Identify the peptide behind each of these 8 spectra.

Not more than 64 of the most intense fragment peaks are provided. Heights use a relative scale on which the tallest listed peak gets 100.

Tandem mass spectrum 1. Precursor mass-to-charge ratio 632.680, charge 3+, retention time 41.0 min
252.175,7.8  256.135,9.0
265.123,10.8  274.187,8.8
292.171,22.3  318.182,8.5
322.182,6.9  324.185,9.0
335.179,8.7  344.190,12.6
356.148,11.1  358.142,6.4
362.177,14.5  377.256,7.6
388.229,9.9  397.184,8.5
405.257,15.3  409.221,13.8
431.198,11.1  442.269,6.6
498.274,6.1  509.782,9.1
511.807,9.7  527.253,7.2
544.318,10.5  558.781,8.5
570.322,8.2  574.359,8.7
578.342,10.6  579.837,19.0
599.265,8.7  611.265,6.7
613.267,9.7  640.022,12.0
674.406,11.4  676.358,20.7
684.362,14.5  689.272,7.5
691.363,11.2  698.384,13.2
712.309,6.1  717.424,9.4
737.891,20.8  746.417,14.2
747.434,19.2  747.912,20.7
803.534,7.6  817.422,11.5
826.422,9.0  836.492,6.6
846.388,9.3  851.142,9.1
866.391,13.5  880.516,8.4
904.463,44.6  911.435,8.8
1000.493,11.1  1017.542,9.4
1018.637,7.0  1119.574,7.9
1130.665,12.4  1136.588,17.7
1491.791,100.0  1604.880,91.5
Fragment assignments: 274.187 -> y2 | 817.422 -> y7 | 409.221 -> y7++ | 904.463 -> y8 | 1017.542 -> y9 | 1491.791 -> y13 | 1604.880 -> y14 | 292.171 -> b2 | 405.257 -> b3 | 1000.493 -> y9-NH3 | 737.891 -> y13-NH3++ | 388.229 -> b3-NH3 | 324.185 -> b5-H2O++ | 377.256 -> a3 | 265.123 -> int(YT) | 362.177 -> int(PYT)
Suggested sequence: YKLPYTLLSDEGNKVR
Posterior probability: 90%
Other contenders: none
Formula: C86H138N22O26
Calculated monoisotopic mass: 1895.0153 Da
Neutral mass: 1895.018 Da

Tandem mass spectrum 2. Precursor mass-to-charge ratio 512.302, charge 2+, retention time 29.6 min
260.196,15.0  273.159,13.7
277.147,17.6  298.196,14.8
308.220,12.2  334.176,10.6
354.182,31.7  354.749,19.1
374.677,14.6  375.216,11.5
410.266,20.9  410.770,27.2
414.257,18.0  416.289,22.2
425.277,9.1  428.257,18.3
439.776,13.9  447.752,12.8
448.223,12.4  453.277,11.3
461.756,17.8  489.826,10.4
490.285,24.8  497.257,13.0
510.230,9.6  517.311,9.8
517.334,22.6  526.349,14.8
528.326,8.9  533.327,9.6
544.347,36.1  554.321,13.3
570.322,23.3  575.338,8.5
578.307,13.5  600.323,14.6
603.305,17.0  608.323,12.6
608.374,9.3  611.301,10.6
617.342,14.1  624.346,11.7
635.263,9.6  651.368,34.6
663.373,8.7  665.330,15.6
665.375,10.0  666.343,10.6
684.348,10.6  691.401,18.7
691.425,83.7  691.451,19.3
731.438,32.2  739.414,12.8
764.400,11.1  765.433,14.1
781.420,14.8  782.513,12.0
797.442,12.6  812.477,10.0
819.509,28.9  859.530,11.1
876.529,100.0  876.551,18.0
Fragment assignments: 260.196 -> y2 | 416.289 -> y4 | 544.347 -> y5 | 691.425 -> y6 | 819.509 -> y7 | 410.266 -> y7++ | 876.529 -> y8 | 608.323 -> b5 | 665.330 -> b6 | 764.400 -> b7
Suggested sequence: FGKFQGVLK
Posterior probability: 99%
Other contenders: none
Formula: C50H78N12O11
Calculated monoisotopic mass: 1022.5913 Da
Neutral mass: 1022.589 Da

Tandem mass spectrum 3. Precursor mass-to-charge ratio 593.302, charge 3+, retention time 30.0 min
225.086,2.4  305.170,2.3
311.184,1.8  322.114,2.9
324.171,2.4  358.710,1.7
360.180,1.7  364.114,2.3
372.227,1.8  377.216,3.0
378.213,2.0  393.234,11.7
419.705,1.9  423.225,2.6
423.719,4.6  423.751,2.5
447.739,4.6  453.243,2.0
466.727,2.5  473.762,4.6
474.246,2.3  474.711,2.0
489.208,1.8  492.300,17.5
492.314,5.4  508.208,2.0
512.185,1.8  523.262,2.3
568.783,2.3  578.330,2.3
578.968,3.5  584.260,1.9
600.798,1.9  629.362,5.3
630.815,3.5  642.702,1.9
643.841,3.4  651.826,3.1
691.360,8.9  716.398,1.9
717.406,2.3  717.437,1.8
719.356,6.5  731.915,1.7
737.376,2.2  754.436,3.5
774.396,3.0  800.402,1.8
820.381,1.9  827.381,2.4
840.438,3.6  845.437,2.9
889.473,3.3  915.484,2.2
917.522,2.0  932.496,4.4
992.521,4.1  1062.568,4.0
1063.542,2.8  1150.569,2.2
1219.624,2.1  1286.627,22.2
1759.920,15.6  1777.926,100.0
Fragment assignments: 393.234 -> y3 | 492.300 -> y4 | 629.362 -> y5 | 716.398 -> y6 | 845.437 -> y7 | 423.225 -> y7++ | 719.356 -> b6 | 360.180 -> b6++ | 1286.627 -> b11 | 305.170 -> y2-NH3 | 774.396 -> y13-NH3++ | 915.484 -> b8-H2O | 523.262 -> b9-NH3++ | 691.360 -> a6 | 1777.926 -> prec
Suggested sequence: VNYRGELTESHVAFR
Posterior probability: 90%
Other contenders: none
Formula: C78H120N24O24
Calculated monoisotopic mass: 1776.8907 Da
Neutral mass: 1776.884 Da

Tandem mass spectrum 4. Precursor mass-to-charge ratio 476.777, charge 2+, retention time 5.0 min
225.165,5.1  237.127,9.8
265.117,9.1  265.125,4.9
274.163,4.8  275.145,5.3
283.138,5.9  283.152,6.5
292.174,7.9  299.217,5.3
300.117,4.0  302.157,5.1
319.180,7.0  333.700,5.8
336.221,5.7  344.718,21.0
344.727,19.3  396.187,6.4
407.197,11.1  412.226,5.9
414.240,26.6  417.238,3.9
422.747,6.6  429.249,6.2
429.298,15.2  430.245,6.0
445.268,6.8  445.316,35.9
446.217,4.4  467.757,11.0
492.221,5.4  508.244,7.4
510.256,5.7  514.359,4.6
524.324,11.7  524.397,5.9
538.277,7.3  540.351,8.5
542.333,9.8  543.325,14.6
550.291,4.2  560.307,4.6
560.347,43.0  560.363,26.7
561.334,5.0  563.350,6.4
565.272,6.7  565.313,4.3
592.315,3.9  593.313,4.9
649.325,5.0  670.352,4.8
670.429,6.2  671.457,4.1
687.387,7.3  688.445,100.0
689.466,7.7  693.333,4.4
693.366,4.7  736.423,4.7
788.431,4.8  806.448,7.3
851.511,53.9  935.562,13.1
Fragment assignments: 445.316 -> y4 | 560.347 -> y5 | 688.445 -> y6 | 344.718 -> y6++ | 851.511 -> y7 | 265.117 -> b2 | 508.244 -> b4 | 565.272 -> b5 | 283.138 -> b5++ | 693.366 -> b6 | 806.448 -> b7 | 542.333 -> y5-H2O | 543.325 -> y5-NH3 | 670.429 -> y6-H2O | 788.431 -> b7-H2O | 237.127 -> a2 | 407.197 -> int(YKD) | 414.240 -> int(DGKL) | 429.249 -> int(KDGK)
Suggested sequence: TYKDGKLK
Posterior probability: 99%
Other contenders: none
Formula: C43H73N11O13
Calculated monoisotopic mass: 951.5389 Da
Neutral mass: 951.539 Da

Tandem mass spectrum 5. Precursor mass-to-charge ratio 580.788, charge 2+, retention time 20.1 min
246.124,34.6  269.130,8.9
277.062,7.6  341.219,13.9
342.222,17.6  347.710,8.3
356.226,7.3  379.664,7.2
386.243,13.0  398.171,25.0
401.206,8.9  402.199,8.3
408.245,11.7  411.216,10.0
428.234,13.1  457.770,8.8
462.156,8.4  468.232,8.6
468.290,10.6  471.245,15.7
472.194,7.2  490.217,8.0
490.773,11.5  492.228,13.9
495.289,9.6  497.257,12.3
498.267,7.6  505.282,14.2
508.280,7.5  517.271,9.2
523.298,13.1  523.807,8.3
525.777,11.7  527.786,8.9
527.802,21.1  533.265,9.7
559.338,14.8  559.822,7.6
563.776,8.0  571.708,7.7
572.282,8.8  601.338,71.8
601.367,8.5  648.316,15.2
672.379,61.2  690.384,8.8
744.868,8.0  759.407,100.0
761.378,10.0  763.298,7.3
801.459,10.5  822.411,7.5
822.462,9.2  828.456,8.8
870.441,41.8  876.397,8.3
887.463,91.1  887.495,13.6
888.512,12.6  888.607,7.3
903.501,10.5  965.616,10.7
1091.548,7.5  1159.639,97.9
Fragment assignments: 601.338 -> y5 | 672.379 -> y6 | 759.407 -> y7 | 887.463 -> y8 | 870.441 -> y8-NH3 | 472.194 -> b4-NH3 | 246.124 -> a2 | 572.282 -> prec-NH3++
Suggested sequence: C(+57.02)IQSAPIDTR
Posterior probability: 90%
Other contenders: none
Formula: C47H81N15O17S
Calculated monoisotopic mass: 1159.5656 Da
Neutral mass: 1159.561 Da

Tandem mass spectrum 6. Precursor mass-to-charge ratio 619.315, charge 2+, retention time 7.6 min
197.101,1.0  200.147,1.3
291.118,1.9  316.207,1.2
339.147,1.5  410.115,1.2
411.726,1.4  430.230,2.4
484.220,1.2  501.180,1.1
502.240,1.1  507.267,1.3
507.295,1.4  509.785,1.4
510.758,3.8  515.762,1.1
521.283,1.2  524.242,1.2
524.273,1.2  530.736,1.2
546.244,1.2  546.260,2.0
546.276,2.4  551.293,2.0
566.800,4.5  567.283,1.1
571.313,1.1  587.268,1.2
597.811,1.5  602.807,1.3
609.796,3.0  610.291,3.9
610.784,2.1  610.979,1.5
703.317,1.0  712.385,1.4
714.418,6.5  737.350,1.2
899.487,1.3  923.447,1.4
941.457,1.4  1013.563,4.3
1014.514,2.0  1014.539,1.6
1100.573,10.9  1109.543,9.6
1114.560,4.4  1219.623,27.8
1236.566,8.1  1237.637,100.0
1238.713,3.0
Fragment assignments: 714.418 -> y6 | 899.487 -> y8 | 507.267 -> y9++ | 1100.573 -> y10 | 339.147 -> b3 | 737.350 -> b7 | 923.447 -> b8 | 546.260 -> b10++ | 502.240 -> b9-NH3++ | 197.101 -> a2 | 1237.637 -> prec
Suggested sequence: HSNGQGRWPAK
Posterior probability: 90%
Other contenders: none
Formula: C53H80N20O15
Calculated monoisotopic mass: 1236.6112 Da
Neutral mass: 1236.615 Da

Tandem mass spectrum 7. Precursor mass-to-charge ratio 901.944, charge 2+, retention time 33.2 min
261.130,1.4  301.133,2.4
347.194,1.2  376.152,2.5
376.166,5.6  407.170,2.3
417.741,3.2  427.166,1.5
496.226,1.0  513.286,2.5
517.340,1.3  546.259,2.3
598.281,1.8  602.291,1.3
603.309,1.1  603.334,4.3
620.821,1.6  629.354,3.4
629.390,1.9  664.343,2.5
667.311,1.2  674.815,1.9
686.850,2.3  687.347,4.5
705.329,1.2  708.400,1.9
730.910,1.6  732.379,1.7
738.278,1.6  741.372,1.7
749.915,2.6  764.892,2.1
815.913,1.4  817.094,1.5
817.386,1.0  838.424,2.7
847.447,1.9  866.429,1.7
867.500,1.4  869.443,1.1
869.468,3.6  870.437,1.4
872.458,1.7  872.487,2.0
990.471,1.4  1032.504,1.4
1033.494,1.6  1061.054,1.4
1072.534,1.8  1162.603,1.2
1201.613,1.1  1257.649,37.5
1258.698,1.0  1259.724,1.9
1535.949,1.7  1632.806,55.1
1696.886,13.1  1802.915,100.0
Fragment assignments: 603.334 -> y4 | 732.379 -> y5 | 869.443 -> y6 | 1032.504 -> y7 | 1257.649 -> y9 | 686.850 -> y10++ | 1632.806 -> y12 | 866.429 -> y13++ | 546.259 -> b5 | 620.821 -> y9-NH3++ | 1802.915 -> prec
Suggested sequence: AVPYDPKYHEEWIR
Posterior probability: 99%
Other contenders: none
Formula: C85H119N21O23
Calculated monoisotopic mass: 1801.8788 Da
Neutral mass: 1801.873 Da

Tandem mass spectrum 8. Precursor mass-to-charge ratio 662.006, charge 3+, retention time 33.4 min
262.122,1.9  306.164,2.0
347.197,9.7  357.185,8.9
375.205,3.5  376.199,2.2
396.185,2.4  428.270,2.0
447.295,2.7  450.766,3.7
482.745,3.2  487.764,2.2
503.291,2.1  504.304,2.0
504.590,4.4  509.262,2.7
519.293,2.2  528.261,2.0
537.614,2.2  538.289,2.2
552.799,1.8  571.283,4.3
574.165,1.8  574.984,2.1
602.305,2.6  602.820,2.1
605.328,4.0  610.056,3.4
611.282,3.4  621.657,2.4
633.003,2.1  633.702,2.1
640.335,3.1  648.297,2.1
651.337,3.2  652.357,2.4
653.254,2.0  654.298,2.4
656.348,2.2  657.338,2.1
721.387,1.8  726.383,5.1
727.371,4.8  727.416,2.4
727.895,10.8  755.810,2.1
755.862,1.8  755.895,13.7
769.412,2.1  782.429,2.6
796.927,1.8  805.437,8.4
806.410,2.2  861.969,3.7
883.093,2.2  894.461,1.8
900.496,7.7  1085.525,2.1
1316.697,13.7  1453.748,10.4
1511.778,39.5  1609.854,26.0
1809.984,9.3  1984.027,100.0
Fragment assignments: 900.496 -> y8 | 602.305 -> y11++ | 1316.697 -> y12 | 1453.748 -> y13 | 727.371 -> y13++ | 755.895 -> y14++ | 1609.854 -> y15 | 805.437 -> y15++ | 861.969 -> y16++ | 574.984 -> y16+++ | 1809.984 -> y17 | 633.003 -> y18+++ | 571.283 -> y4-NH3 | 1085.525 -> y10-NH3 | 796.927 -> y15-NH3++ | 357.185 -> b4-H2O | 656.348 -> prec-NH3+++ | 1984.027 -> prec
Suggested sequence: SSSLVGHITSDAGALPC(+57.02)RR
Posterior probability: 90%
Other contenders: none
Formula: C81H138N28O28S
Calculated monoisotopic mass: 1982.9956 Da
Neutral mass: 1982.996 Da

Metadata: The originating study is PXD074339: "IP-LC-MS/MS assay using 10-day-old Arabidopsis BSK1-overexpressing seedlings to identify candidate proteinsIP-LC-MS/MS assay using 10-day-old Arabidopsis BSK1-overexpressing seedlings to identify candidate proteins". Sample source (organism): Arabidopsis thaliana. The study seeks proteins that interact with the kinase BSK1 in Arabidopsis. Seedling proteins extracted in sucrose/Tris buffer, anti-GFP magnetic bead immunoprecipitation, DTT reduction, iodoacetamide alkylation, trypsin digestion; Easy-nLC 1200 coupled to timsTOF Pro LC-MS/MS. Experimental condition: material: seedlings; time: 10 days; extract: anti-GFP immunoprecipitation. Digested with trypsin. Instrument: timsTOF Pro; fragmentation: CID.